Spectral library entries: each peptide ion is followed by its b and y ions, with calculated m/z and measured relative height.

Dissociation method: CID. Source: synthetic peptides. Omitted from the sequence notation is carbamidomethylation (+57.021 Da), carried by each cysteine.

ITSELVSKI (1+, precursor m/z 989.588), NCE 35
[302.171,2.8] b3
[347.229,14.0] y3
[431.214,38.1] b4
[446.297,25.8] y4
[544.298,45.1] b5
[559.381,29.5] y5
[643.366,100.0] b6
[688.424,11.4] y6
[730.398,31.0] b7
[775.456,24.4] y7
[858.493,65.3] b8
[876.504,43.0] y8

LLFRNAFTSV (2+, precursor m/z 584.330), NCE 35
[205.118,38.6] y2
[227.175,8.4] b2
[306.166,28.2] y3
[322.698,0.1] b5++
[358.216,0.3] b6++
[374.244,2.2] b3
[431.750,3.1] b7++
[453.234,27.8] y4
[471.246,7.6] y8++
[482.274,16.2] b8++
[524.271,4.4] y5
[525.790,57.8] b9++
[527.788,1.5] y9++
[530.345,10.9] b4
[638.314,6.2] y6
[644.388,5.4] b5
[715.425,42.1] b6
[794.416,7.5] y7
[862.493,90.9] b7
[941.484,31.8] y8
[963.541,100.0] b8
[1050.573,8.8] b9
[1054.568,0.7] y9

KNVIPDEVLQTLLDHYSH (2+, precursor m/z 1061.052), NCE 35
[342.214,2.3] b3
[406.172,3.1] y3
[455.298,23.4] b4
[543.231,14.0] y4
[552.350,0.6] b5
[557.270,0.1] y9++
[619.343,0.2] b11++
[658.258,8.6] y5
[663.346,0.6] y11++
[667.377,12.3] b6
[727.867,1.2] y12++
[732.427,0.2] b13++
[771.342,9.4] y6
[785.381,0.7] y13++
[789.940,0.8] b14++
[796.420,3.6] b7
[833.907,12.9] y14++
[858.470,5.3] b15++
[884.426,7.8] y7
[890.449,5.7] y15++
[895.488,8.5] b8
[939.983,20.5] y16++
[940.002,20.5] b16++
[983.518,19.5] b17++
[985.474,15.4] y8
[997.005,19.8] y17++
[1008.572,7.1] b9
[1113.532,4.3] y9
[1136.631,7.1] b10
[1226.616,13.7] y10
[1237.679,5.5] b11
[1325.685,8.1] y11
[1350.763,7.0] b12
[1454.727,17.7] y12
[1463.847,9.4] b13
[1569.754,2.4] y13
[1578.874,19.4] b14
[1666.807,100.0] y14
[1715.933,5.6] b15
[1779.891,6.4] y15
[1878.960,5.4] y16
[1878.996,5.4] b16
[1966.028,1.8] b17
[1993.003,0.1] y17

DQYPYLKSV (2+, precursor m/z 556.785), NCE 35
[205.118,10.2] y2
[223.652,0.1] y4++
[244.093,48.6] b2
[305.184,0.1] y5++
[333.213,22.0] y3
[353.710,1.1] y6++
[407.156,39.3] b3
[435.242,5.1] y7++
[446.297,6.7] y4
[454.729,2.1] b7++
[498.245,13.0] b8++
[504.209,1.6] b4
[609.361,2.4] y5
[667.272,3.7] b5
[706.413,100.0] y6
[780.356,31.2] b6
[869.477,46.0] y7
[908.451,16.2] b7
[995.483,6.5] b8
[997.535,0.1] y8

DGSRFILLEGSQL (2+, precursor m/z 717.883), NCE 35
[260.088,4.4] b3
[260.160,4.4] y2
[347.193,2.6] y3
[395.216,0.4] b7++
[404.214,17.8] y4
[416.189,2.9] b4
[451.758,1.5] b8++
[516.280,10.4] b9++
[533.257,45.9] y5
[544.790,10.2] b10++
[563.257,4.5] b5
[588.306,10.5] b11++
[588.343,10.5] y10++
[631.859,1.9] y11++
[646.341,35.5] y6
[660.370,29.2] y12++
[676.341,43.2] b6
[759.425,30.2] y7
[789.425,52.3] b7
[872.509,4.2] y8
[902.509,100.0] b8
[1019.577,3.0] y9
[1031.552,77.8] b9
[1088.573,9.0] b10
[1175.605,16.7] b11
[1175.678,16.7] y10
[1262.710,0.1] y11
[1303.664,1.2] b12

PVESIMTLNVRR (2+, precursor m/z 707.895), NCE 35
[197.128,1.0] b2
[326.171,21.8] b3
[331.220,1.9] y2
[413.203,26.3] b4
[430.288,17.7] y3
[445.255,7.5] y7++
[526.287,12.0] b5
[544.331,25.7] y4
[545.313,100.0] y9++
[609.835,28.8] y10++
[657.328,18.9] b6
[657.415,18.9] y5
[758.375,15.4] b7
[758.463,15.4] y6
[871.459,9.0] b8
[889.504,12.8] y7
[985.502,16.5] b9
[1002.588,7.4] y8
[1084.571,4.9] b10
[1089.620,7.1] y9
[1218.662,2.8] y10
[1240.672,46.6] b11
[1317.731,1.0] y11

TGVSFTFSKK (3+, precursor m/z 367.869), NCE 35
[138.108,0.1] y2++
[147.113,2.1] y1
[159.076,18.6] b2
[255.158,6.9] y4++
[258.145,7.1] b3
[275.208,0.9] y2
[305.682,6.4] y5++
[345.177,3.7] b4
[362.240,28.7] y3
[379.216,5.7] y6++
[422.732,58.1] y7++
[472.266,96.2] y8++
[478.248,2.7] b9++
[492.245,14.6] b5
[500.777,100.0] y9++
[509.308,16.3] y4
[593.293,1.9] b6
[610.356,5.6] y5
[740.361,0.2] b7
[757.424,2.2] y6
[827.393,0.2] b8
[844.456,1.8] y7

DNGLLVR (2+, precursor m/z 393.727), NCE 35
[175.119,18.7] y1
[230.077,18.2] b2
[274.187,35.7] y2
[279.192,0.8] y5++
[287.099,12.3] b3
[336.214,5.2] y6++
[387.271,100.0] y3
[400.183,7.0] b4
[500.355,16.7] y4
[513.267,6.8] b5
[557.377,37.9] y5
[612.335,6.1] b6
[671.420,1.3] y6

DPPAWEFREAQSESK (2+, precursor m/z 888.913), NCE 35
[310.140,0.1] b3
[363.187,0.1] y3
[381.177,0.1] b4
[450.219,0.3] y4
[500.238,0.1] b8++
[541.267,0.1] y9++
[567.256,0.1] b5
[578.278,0.1] y5
[600.278,0.1] b10++
[649.315,0.5] y6
[664.307,0.1] b11++
[696.299,0.2] b6
[707.823,0.1] b12++
[734.347,0.6] y12++
[778.358,0.1] y7
[782.873,2.5] y13++
[831.400,100.0] y14++
[843.367,0.3] b7
[934.459,0.1] y8
[999.468,0.1] b8
[1081.527,0.5] y9
[1128.511,0.1] b9
[1199.548,0.2] b10
[1210.570,0.1] y10
[1327.607,0.3] b11
[1396.649,0.1] y11
[1414.639,0.1] b12
[1467.686,0.2] y12
[1543.681,0.4] b13
[1564.739,0.1] y13
[1630.713,0.1] b14

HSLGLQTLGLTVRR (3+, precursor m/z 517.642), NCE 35
[166.114,0.3] y2++
[169.595,0.4] b3++
[175.119,6.6] y1
[198.106,0.2] b4++
[215.648,0.8] y3++
[225.098,19.6] b2
[266.172,1.0] y4++
[318.677,0.7] b6++
[322.714,0.9] y5++
[331.220,0.9] y2
[338.182,2.4] b3
[351.224,4.1] y6++
[369.201,1.8] b7++
[395.204,1.2] b4
[407.767,2.5] y7++
[430.288,2.4] y3
[454.253,2.3] b9++
[458.290,3.2] y8++
[508.288,9.0] b5
[510.795,1.6] b10++
[522.320,1.3] y9++
[531.336,3.3] y4
[561.319,0.8] b11++
[578.862,5.4] y10++
[607.372,33.9] y11++
[636.346,2.6] b6
[644.420,1.1] y5
[663.914,77.2] y12++
[688.904,17.3] b13++
[701.442,5.8] y6
[707.430,100.0] y13++
[737.394,2.7] b7
[814.526,0.8] y7
[850.478,0.5] b8
[907.500,1.4] b9
[915.573,0.3] y8
[1020.584,0.4] b10
[1043.632,0.1] y9
[1121.631,0.1] b11
[1220.700,0.1] b12